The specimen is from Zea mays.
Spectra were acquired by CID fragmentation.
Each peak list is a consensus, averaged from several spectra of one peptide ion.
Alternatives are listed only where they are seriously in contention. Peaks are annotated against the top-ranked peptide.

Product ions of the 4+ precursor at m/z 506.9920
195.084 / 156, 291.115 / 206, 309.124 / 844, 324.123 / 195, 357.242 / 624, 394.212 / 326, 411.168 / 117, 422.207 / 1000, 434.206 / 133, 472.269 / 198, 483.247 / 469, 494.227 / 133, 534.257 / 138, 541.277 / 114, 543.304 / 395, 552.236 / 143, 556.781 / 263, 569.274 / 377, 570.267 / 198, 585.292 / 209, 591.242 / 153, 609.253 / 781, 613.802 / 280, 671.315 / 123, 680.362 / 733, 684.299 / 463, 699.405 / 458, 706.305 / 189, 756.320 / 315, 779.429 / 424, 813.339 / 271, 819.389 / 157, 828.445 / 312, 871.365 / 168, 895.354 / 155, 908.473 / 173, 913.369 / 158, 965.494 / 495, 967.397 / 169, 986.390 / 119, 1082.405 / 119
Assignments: y3 +PIK = 357.242, y4 +D = 472.269, y5 +A = 543.304, y6 +H = 680.362, y7 +V = 779.429, y8 +E = 908.473, y9 +G = 965.494, y9^2 = 483.247, y10^2 +F = 556.781, y11^2 +G = 585.292, y12^2 +G = 613.802, y13^2 +D = 671.315, b2 +GH = 195.084, b3 +N = 309.124, b4 +I = 422.207, b5 +F = 569.274, b6 +D = 684.299, b9 +DGG = 913.369, b3-H2O = 291.115, b9-H2O = 895.354, a4 = 394.212, a5 = 541.277, internal HAD = 324.123
Proposed peptides:
  GHNIFDDGGFGEVHADPIK: 0.99
Mods: none
Intensity explained: 67%
Backbone bonds with an ion: 15 of 18